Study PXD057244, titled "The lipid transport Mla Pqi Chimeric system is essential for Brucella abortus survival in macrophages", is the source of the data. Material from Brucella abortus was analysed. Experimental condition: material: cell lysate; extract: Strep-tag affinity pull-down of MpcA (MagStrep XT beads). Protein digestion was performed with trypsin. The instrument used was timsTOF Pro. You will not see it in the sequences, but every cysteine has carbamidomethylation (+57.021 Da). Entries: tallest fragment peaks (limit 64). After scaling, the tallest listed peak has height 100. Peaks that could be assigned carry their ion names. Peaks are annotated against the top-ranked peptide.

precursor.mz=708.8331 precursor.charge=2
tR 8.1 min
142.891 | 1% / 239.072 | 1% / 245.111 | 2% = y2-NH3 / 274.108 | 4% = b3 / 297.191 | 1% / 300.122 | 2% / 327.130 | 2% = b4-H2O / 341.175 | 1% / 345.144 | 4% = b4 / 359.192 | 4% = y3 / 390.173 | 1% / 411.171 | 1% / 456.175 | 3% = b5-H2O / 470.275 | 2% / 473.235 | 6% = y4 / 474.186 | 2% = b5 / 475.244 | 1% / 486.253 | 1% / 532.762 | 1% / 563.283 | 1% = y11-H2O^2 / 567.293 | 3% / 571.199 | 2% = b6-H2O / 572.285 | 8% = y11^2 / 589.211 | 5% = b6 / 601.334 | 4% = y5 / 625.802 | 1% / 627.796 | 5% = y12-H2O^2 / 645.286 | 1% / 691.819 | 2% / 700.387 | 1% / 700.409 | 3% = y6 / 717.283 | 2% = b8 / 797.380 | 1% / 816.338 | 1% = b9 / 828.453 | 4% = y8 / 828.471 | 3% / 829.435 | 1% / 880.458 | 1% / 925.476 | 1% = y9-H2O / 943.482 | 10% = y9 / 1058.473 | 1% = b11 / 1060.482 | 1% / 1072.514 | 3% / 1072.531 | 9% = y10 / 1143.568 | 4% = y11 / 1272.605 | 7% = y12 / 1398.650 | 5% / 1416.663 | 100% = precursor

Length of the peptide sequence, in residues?
Residues: 14.

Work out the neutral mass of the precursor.
Take the m/z, subtract 1.00728, multiply what remains by 2, and you get 1415.652 Da.

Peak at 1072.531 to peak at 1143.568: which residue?
Between the peaks lies a gap of 71.037, matching alanine (A), for which the residue mass is 71.037.

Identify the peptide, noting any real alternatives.
GSEAEN[Deamidated]GAVKNPDK (confidence 99%)

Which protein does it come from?
Probable peptidyl-prolyl cis-trans isomerase (ppi, Q57D43), residues 172 to 185.

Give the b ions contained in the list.
b3, b4, b5, b6, b8, b9 and b11.